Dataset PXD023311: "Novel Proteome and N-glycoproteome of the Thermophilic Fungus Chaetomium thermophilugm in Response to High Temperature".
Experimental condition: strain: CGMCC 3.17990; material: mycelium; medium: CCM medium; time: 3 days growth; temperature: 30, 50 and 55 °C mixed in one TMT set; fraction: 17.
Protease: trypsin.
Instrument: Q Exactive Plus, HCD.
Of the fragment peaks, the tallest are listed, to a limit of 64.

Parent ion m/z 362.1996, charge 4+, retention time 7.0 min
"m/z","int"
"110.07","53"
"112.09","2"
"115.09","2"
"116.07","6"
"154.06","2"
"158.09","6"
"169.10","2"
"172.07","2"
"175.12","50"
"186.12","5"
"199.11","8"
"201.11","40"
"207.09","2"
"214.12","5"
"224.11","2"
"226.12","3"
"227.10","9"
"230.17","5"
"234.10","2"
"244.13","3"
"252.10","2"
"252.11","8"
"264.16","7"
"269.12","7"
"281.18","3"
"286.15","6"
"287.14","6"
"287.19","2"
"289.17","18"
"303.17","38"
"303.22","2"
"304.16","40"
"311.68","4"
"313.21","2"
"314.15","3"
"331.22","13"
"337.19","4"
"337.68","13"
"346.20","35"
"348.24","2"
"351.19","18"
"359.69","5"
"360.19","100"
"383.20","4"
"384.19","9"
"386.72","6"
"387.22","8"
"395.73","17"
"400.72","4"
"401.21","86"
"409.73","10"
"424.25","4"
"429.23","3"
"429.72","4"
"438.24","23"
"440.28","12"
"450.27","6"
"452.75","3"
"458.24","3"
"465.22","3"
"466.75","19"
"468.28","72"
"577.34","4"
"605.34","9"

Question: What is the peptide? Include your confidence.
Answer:
  (tmt)-THHNVGGLPER: 0.99

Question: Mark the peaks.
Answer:
110.07,imm(H)
112.09,imm(R-NH3)
158.09,y1-NH3
175.12,y1
186.12,int NV-CO
199.11,int PE-CO
201.11,y3 2+
214.12,int NV
224.11,int HN-CO
227.10,int PE
230.17,tag ion
252.11,int HN
286.15,y2-H2O
287.14,y2-NH3
303.17,b3 2+
303.22,a1
304.16,y2
331.22,b1
351.19,b4-H2O 2+
360.19,b4 2+
383.20,y3-H2O
384.19,y3-NH3
400.72,b5-H2O 2+
401.21,y3
409.73,b5 2+
429.23,b6-H2O 2+
429.72,b6-NH3 2+
438.24,b6 2+
440.28,a2
450.27,b2-H2O
458.24,b7-NH3 2+
466.75,b7 2+
468.28,b2
577.34,a3
605.34,b3

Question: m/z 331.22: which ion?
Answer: mz=331.22; ion=b1; description=the first residue (T), charge 1+

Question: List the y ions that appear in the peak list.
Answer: y1, y2 and y3.

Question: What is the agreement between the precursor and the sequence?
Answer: The error is -3.1 ppm, given a calculated m/z of 362.2007.

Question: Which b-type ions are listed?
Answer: b1, b2, b3, b4, b5, b6 and b7.